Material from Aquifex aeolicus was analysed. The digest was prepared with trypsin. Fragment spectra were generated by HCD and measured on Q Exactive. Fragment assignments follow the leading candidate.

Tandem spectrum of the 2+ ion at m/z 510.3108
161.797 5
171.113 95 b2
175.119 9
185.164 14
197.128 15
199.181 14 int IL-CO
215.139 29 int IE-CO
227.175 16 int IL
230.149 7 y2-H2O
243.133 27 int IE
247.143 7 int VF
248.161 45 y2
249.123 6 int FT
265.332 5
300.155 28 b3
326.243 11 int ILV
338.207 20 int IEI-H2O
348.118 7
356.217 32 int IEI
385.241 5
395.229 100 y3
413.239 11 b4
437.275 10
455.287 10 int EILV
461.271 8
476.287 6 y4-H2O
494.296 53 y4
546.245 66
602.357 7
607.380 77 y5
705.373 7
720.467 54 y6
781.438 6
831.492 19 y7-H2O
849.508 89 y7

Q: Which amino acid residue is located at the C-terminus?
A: Lysine, K.

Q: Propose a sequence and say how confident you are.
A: GIEILVFTK, firm

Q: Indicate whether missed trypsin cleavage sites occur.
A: Count: 0.

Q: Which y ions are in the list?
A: y2, y3, y4, y5, y6 and y7.

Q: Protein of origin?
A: Lysine--tRNA ligase (lysS, O67258), residues 92 to 100.

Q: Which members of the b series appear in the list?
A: b2, b3 and b4.